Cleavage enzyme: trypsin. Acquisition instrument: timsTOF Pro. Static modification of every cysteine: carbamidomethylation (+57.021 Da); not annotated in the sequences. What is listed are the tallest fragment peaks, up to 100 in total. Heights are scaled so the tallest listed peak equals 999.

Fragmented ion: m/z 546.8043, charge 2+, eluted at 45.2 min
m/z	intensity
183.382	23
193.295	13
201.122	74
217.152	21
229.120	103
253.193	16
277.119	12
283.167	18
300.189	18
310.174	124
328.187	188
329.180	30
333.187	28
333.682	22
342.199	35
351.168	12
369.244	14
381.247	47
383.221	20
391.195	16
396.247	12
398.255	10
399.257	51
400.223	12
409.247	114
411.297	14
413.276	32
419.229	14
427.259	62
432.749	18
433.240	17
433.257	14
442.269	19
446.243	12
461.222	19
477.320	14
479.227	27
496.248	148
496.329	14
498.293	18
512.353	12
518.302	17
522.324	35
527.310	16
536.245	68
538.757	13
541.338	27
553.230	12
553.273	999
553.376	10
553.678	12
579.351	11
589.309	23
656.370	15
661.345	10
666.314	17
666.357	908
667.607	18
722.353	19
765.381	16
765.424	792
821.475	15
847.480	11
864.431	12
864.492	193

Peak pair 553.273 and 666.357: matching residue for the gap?
The spacing of 113.084 matches leucine or isoleucine (L/I), whose residue mass is 113.084.

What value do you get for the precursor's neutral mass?
Taking the proton mass 1.00728 off the m/z and then multiplying by 2 gives 1091.594 Da.

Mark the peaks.
y3+ = 333.187, y4+ = 496.248, y5+ = 553.273, y6+ = 666.357, y6++ = 333.682, y7+ = 765.424, y7++ = 383.221, y8+ = 864.492, y8++ = 432.749, b2+ = 229.120, b3+ = 328.187, b4+ = 427.259, y4-NH3+ = 479.227, y5-NH3+ = 536.245, y8-NH3+ = 847.480, b3-H2O+ = 310.174, b4-H2O+ = 409.247, b5-H2O+ = 522.324, b6-H2O+ = 579.351, a2+ = 201.122, a3+ = 300.189, a4+ = 399.257, IGYG internal = 391.195, VVVI internal = 411.297

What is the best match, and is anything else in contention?
EVVVIGYGTR, 99%

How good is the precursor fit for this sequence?
A theoretical m/z of 546.8060 puts the error at -3.2 ppm.

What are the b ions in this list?
b2, b3 and b4.